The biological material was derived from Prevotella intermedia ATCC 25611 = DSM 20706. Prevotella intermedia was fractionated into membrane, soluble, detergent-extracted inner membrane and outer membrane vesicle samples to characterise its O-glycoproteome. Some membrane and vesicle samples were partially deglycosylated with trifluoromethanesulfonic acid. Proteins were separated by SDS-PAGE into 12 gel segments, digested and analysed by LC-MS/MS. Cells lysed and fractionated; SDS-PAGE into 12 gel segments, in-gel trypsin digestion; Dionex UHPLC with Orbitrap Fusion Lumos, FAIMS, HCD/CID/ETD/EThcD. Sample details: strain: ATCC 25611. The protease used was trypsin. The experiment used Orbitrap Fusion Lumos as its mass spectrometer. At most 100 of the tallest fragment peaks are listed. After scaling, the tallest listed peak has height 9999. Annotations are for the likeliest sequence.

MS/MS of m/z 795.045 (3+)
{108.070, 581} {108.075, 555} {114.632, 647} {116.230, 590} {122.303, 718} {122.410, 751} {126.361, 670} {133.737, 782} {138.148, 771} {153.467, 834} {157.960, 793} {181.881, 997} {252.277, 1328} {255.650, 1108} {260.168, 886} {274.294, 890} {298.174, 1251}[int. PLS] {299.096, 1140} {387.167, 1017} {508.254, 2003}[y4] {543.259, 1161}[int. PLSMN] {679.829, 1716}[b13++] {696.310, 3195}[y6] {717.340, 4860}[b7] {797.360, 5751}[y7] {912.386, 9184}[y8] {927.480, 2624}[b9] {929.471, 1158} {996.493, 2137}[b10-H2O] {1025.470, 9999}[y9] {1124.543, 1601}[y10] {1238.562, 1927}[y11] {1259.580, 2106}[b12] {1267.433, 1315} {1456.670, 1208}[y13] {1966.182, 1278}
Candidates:
* KSDGSLEPLSMNVIDTGMGFER - 90%
Mods: none
Theoretical neutral mass: 2382.1195 Da
Share of listed intensity explained: 73%
Taxon: Prevotella intermedia
Neutral mass: 2382.113 Da
Residues whose order the peaks leave open: K1-E7, P8-L9, S10-M11, G17-M18, G19-R22